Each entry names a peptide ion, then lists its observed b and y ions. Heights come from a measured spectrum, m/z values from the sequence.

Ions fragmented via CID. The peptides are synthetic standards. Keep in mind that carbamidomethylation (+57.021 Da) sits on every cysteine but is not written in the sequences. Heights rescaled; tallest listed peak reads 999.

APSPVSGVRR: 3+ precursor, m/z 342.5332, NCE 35
- 169.097 = 338 b(2)+
- 256.129 = 48 b(3)+
- 337.209 = 81 y(6)++
- 385.735 = 354 y(7)++
- 429.251 = 999 y(8)++
- 430.288 = 370 y(3)+
- 477.778 = 306 y(9)++

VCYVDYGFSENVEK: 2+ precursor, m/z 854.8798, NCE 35
- 260.106 = 110 b(2)+
- 276.155 = 50 y(2)+
- 375.224 = 40 y(3)+
- 423.170 = 320 b(3)+
- 455.219 = 10 y(8)++
- 489.267 = 140 y(4)+
- 522.238 = 160 b(4)+
- 618.309 = 120 y(5)+
- 637.265 = 230 b(5)+
- 643.799 = 10 y(11)++
- 705.341 = 500 y(6)+
- 725.330 = 60 y(12)++
- 800.328 = 430 b(6)+
- 805.346 = 150 y(13)++
- 909.431 = 999 y(8)+
- 1004.418 = 250 b(8)+
- 1072.495 = 490 y(9)+
- 1091.450 = 60 b(9)+
- 1187.521 = 779 y(10)+
- 1220.493 = 70 b(10)+
- 1286.590 = 400 y(11)+
- 1334.536 = 40 b(11)+
- 1433.604 = 140 b(12)+
- 1449.653 = 490 y(12)+
- 1562.647 = 80 b(13)+

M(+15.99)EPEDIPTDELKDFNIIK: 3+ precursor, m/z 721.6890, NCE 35
- 260.197 = 10 y(2)+
- 277.085 = 60 b(2)+
- 495.803 = 10 y(8)++
- 618.208 = 30 b(5)+
- 634.392 = 20 y(5)+
- 707.824 = 20 b(12)++
- 731.292 = 10 b(6)+
- 749.419 = 10 y(6)+
- 773.430 = 70 y(13)++
- 830.943 = 30 y(14)++
- 895.465 = 30 y(15)++
- 943.991 = 999 y(16)++
- 1008.977 = 20 b(17)++

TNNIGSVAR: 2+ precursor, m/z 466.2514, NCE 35
- 175.119 = 90 y(1)+
- 216.098 = 200 b(2)+
- 216.632 = 20 y(4)++
- 246.156 = 80 y(2)+
- 301.685 = 10 y(6)++
- 330.141 = 150 b(3)+
- 345.224 = 60 y(3)+
- 358.706 = 30 y(7)++
- 415.728 = 190 y(8)++
- 432.257 = 120 y(4)+
- 443.225 = 340 b(4)+
- 489.278 = 999 y(5)+
- 602.362 = 180 y(6)+
- 716.405 = 300 y(7)+
- 757.384 = 20 b(8)+

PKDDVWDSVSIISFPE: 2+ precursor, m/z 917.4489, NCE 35
- 392.182 = 120 y(3)+
- 456.209 = 20 b(4)+
- 479.214 = 40 y(4)+
- 555.277 = 80 b(5)+
- 592.298 = 70 y(5)+
- 678.346 = 20 b(12)++
- 705.382 = 20 y(6)+
- 721.862 = 40 b(13)++
- 741.357 = 130 b(6)+
- 792.414 = 40 y(7)+
- 795.396 = 110 b(14)++
- 843.922 = 40 b(15)++
- 856.384 = 280 b(7)+
- 868.923 = 20 y(15)++
- 891.482 = 20 y(8)+
- 943.416 = 70 b(8)+
- 978.514 = 30 y(9)+
- 1042.484 = 430 b(9)+
- 1093.541 = 10 y(10)+
- 1129.516 = 80 b(10)+
- 1242.600 = 340 b(11)+
- 1279.620 = 50 y(11)+
- 1355.684 = 519 b(12)+
- 1442.716 = 200 b(13)+
- 1589.785 = 999 b(14)+

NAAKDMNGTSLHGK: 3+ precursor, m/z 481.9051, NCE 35
- 147.113 = 10 y(1)+
- 186.087 = 100 b(2)+
- 204.134 = 50 y(2)+
- 227.642 = 80 y(4)++
- 257.124 = 40 b(3)+
- 271.158 = 30 y(5)++
- 321.682 = 40 y(6)++
- 341.193 = 60 y(3)+
- 350.193 = 50 y(7)++
- 373.169 = 50 b(7)++
- 385.219 = 20 b(4)+
- 407.214 = 80 y(8)++
- 452.203 = 50 b(9)++
- 454.277 = 80 y(4)+
- 472.735 = 140 y(9)++
- 495.719 = 20 b(10)++
- 500.246 = 70 b(5)+
- 530.248 = 170 y(10)++
- 541.309 = 190 y(5)+
- 552.261 = 20 b(11)++
- 594.296 = 180 y(11)++
- 620.791 = 390 b(12)++
- 629.814 = 999 y(12)++
- 631.287 = 220 b(6)+
- 642.357 = 100 y(6)+
- 649.301 = 210 b(13)++
- 665.333 = 270 y(13)++
- 699.378 = 90 y(7)+
- 745.330 = 20 b(7)+
- 802.351 = 20 b(8)+
- 813.421 = 20 y(8)+

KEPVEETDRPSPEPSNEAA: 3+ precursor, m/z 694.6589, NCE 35
- 542.767 = 66 b(9)++
- 588.262 = 197 y(6)+
- 635.289 = 49 y(12)++
- 683.336 = 33 b(12)++
- 747.857 = 885 b(13)++
- 796.384 = 16 b(14)++
- 814.358 = 33 y(8)+
- 839.900 = 115 b(15)++
- 896.921 = 147 b(16)++
- 961.442 = 999 b(17)++
- 996.961 = 131 b(18)++
- 998.443 = 82 y(10)+

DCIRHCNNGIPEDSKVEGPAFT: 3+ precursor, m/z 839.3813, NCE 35
- 435.224 = 10 y(4)+
- 478.695 = 30 b(7)++
- 492.245 = 40 y(5)+
- 535.716 = 70 b(8)++
- 545.250 = 30 b(4)+
- 564.227 = 899 b(9)++
- 590.280 = 20 y(11)++
- 620.769 = 859 b(10)++
- 621.288 = 999 y(6)+
- 638.806 = 240 y(12)++
- 669.296 = 30 b(11)++
- 682.309 = 40 b(5)+
- 695.348 = 10 y(13)++
- 720.356 = 30 y(7)+
- 733.817 = 50 b(12)++
- 780.881 = 10 y(15)++
- 791.330 = 140 b(13)++
- 842.340 = 20 b(6)+
- 898.894 = 40 b(15)++
- 917.917 = 10 y(17)++
- 935.483 = 70 y(9)+
- 948.428 = 60 b(16)++
- 956.383 = 20 b(7)+
- 986.447 = 20 y(18)++
- 1012.949 = 170 b(17)++
- 1041.460 = 40 b(18)++
- 1050.510 = 50 y(10)+
- 1064.497 = 20 y(19)++
- 1125.505 = 110 b(20)++
- 1127.447 = 20 b(9)+
- 1179.553 = 20 y(11)+
- 1199.039 = 40 b(21)++
- 1240.531 = 300 b(10)+
- 1276.606 = 869 y(12)+

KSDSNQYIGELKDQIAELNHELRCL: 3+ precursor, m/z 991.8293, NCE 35
- 292.133 = 10 y(2)+
- 331.161 = 40 b(3)+
- 414.213 = 40 y(6)++
- 448.234 = 200 y(3)+
- 468.725 = 30 b(8)++
- 471.235 = 40 y(7)++
- 497.235 = 50 b(9)++
- 527.777 = 40 y(8)++
- 532.236 = 60 b(5)+
- 561.318 = 420 y(4)+
- 561.757 = 90 b(10)++
- 592.298 = 30 y(9)++
- 618.299 = 10 b(11)++
- 627.817 = 70 y(10)++
- 660.295 = 110 b(6)+
- 682.346 = 20 b(12)++
- 684.359 = 40 y(11)++
- 690.360 = 330 y(5)+
- 739.860 = 529 b(13)++
- 748.388 = 240 y(12)++
- 803.889 = 130 b(14)++
- 805.901 = 200 y(13)++
- 823.358 = 180 b(7)+
- 827.419 = 529 y(6)+
- 860.431 = 260 b(15)++
- 869.949 = 310 y(14)++
- 895.950 = 140 b(16)++
- 926.491 = 569 y(15)++
- 936.442 = 529 b(8)+
- 941.462 = 729 y(7)+
- 960.471 = 210 b(17)++
- 993.464 = 10 b(9)+
- 1017.013 = 80 b(18)++
- 1019.523 = 859 y(17)++
- 1054.546 = 569 y(8)+
- 1074.034 = 180 b(19)++
- 1076.065 = 589 y(18)++
- 1122.506 = 280 b(10)+
- 1142.564 = 280 b(20)++
- 1157.597 = 579 y(19)++
- 1183.589 = 490 y(9)+
- 1207.085 = 470 b(21)++
- 1221.626 = 140 y(20)++
- 1235.590 = 290 b(11)+
- 1254.626 = 999 y(10)+
- 1263.627 = 300 b(22)++
- 1278.647 = 160 y(21)++
- 1322.163 = 599 y(22)++
- 1341.678 = 100 b(23)++
- 1363.685 = 110 b(12)+
- 1367.710 = 200 y(11)+
- 1379.677 = 200 y(23)++
- 1423.193 = 490 y(24)++
- 1478.712 = 290 b(13)+
- 1495.769 = 190 y(12)+
- 1606.771 = 20 b(14)+
- 1610.796 = 160 y(13)+
- 1719.855 = 20 b(15)+
- 1738.891 = 30 y(14)+
- 1851.974 = 20 y(15)+

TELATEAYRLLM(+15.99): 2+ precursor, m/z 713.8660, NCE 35
- 231.098 = 60 b(2)+
- 279.137 = 110 y(2)+
- 344.182 = 90 b(3)+
- 392.221 = 150 y(3)+
- 415.219 = 90 b(4)+
- 456.236 = 30 y(7)++
- 506.760 = 10 y(8)++
- 516.266 = 80 b(5)+
- 518.259 = 120 b(9)++
- 542.279 = 20 y(9)++
- 548.323 = 370 y(4)+
- 574.801 = 240 b(10)++
- 598.821 = 240 y(10)++
- 631.343 = 310 b(11)++
- 645.309 = 150 b(6)+
- 782.423 = 370 y(6)+
- 879.409 = 140 b(8)+
- 911.466 = 280 y(7)+
- 1012.513 = 320 y(8)+
- 1035.510 = 410 b(9)+
- 1083.550 = 110 y(9)+
- 1148.595 = 430 b(10)+
- 1196.634 = 100 y(10)+
- 1261.679 = 999 b(11)+

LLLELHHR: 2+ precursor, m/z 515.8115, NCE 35
- 175.119 = 110 y(1)+
- 227.175 = 250 b(2)+
- 281.664 = 40 y(4)++
- 312.178 = 330 y(2)+
- 340.259 = 70 b(3)+
- 346.185 = 40 y(5)++
- 402.727 = 999 y(6)++
- 449.237 = 420 y(3)+
- 459.269 = 320 y(7)++
- 469.302 = 160 b(4)+
- 562.321 = 390 y(4)+
- 582.386 = 50 b(5)+
- 691.363 = 480 y(5)+
- 719.445 = 250 b(6)+
- 804.448 = 599 y(6)+
- 856.504 = 180 b(7)+
- 917.532 = 20 y(7)+

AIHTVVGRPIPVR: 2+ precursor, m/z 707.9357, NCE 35
- 311.190 = 68 b(6)++
- 322.187 = 220 b(3)+
- 369.243 = 17 y(6)++
- 371.240 = 271 y(3)+
- 397.753 = 34 y(7)++
- 417.751 = 17 b(8)++
- 423.235 = 220 b(4)+
- 447.288 = 51 y(8)++
- 466.277 = 34 b(9)++
- 484.324 = 17 y(4)+
- 496.822 = 34 y(9)++
- 522.303 = 254 b(5)+
- 547.346 = 102 y(10)++
- 571.346 = 85 b(11)++
- 581.377 = 830 y(5)+
- 615.875 = 576 y(11)++
- 621.372 = 423 b(6)+
- 672.417 = 237 y(12)++
- 678.393 = 169 b(7)+
- 737.478 = 135 y(6)+
- 794.500 = 152 y(7)+
- 834.494 = 643 b(8)+
- 893.568 = 237 y(8)+
- 931.547 = 17 b(9)+
- 992.636 = 119 y(9)+
- 1044.631 = 542 b(10)+
- 1093.684 = 119 y(10)+
- 1141.684 = 17 b(11)+
- 1240.752 = 999 b(12)+

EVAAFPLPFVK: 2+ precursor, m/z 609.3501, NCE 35
- 229.118 = 20 b(2)+
- 300.155 = 30 b(3)+
- 371.193 = 60 b(4)+
- 424.257 = 50 y(7)++
- 459.776 = 10 y(8)++
- 490.302 = 150 y(4)+
- 495.295 = 60 y(9)++
- 518.261 = 220 b(5)+
- 544.829 = 40 y(10)++
- 603.386 = 20 y(5)+
- 700.439 = 999 y(6)+
- 728.398 = 60 b(7)+
- 847.508 = 360 y(7)+
- 918.545 = 80 y(8)+
- 989.582 = 140 y(9)+
- 1071.587 = 30 b(10)+
- 1088.650 = 20 y(10)+